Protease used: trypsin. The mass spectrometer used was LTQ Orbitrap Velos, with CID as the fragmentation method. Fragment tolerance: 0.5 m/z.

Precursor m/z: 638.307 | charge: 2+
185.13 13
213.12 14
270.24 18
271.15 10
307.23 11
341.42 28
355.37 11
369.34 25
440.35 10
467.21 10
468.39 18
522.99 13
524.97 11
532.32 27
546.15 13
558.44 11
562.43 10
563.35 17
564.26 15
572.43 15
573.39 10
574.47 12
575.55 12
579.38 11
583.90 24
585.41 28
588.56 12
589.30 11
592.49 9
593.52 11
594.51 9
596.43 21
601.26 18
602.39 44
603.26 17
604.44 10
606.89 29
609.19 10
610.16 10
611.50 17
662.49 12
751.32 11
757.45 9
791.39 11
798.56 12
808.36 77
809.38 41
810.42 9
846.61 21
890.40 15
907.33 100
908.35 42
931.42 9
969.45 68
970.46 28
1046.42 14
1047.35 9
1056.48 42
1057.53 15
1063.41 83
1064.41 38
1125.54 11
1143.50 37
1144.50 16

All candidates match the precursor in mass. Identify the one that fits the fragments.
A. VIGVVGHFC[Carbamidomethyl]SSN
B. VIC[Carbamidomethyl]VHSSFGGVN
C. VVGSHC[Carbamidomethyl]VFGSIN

The peptide is VIGVVGHFC[Carbamidomethyl]SSN (A). Matched b and y ion counts: 18 for A, 8 for B and 4 for C.

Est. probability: 99%
Matched peaks: y3 (307.23) | y4 (467.21) | y6 (751.32) | y7 (808.36) | y8 (907.33) | y10 (1063.41) | y10++ (532.32) | b2 (213.12) | b3 (270.24) | b4 (369.34) | b5 (468.39) | b7 (662.49) | b9 (969.45) | b10 (1056.48) | b11 (1143.50) | y10-NH3 (1046.42) | b8-H2O (791.39) | b11-H2O (1125.54) | a2 (185.13) | a5 (440.35) | y8 M+1 (908.35) | b9 M+1 (970.46) | y10-NH3 M+1 (1047.35) | b10 M+1 (1057.53) | y10 M+1 (1064.41) | b11 M+1 (1144.50)